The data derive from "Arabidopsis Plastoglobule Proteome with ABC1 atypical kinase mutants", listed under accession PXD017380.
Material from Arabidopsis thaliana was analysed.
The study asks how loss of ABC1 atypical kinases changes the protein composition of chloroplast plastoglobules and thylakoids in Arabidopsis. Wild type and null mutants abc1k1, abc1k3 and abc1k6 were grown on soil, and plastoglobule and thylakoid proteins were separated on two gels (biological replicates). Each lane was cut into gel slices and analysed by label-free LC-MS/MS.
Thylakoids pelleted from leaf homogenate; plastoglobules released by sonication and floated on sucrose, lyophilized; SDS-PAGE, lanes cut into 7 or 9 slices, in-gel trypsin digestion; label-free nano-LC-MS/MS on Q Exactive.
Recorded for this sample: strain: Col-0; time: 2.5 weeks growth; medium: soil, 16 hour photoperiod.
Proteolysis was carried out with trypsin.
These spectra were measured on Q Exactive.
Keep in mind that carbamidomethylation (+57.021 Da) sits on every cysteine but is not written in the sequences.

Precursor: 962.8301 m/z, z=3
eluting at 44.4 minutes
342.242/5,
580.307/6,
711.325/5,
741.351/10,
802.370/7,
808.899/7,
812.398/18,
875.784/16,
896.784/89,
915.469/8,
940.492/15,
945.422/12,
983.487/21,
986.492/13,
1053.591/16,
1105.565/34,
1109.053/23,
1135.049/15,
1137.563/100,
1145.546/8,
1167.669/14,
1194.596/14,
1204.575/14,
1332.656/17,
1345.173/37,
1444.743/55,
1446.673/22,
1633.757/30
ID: VVPGFLGGSADLASSNM[Oxidation]TLLKAFGDFQK [0.60]
Explained peaks:
342.242/5 "unknown",
580.307/6 "unknown",
711.325/5 "unknown",
741.351/10 "unknown",
802.370/7 "unknown",
808.899/7 "unknown",
812.398/18 "y7",
875.784/16 "unknown",
896.784/89 "y26+++",
915.469/8 "unknown",
940.492/15 "y8",
945.422/12 "unknown",
983.487/21 "unknown",
986.492/13 "unknown",
1053.591/16 "unknown",
1105.565/34 "y22-CH4SO++",
1109.053/23 "y21++",
1135.049/15 "unknown",
1137.563/100 "y22++",
1145.546/8 "unknown",
1167.669/14 "unknown",
1194.596/14 "unknown",
1204.575/14 "unknown",
1332.656/17 "unknown",
1345.173/37 "unknown",
1444.743/55 "unknown",
1446.673/22 "unknown",
1633.757/30 "unknown"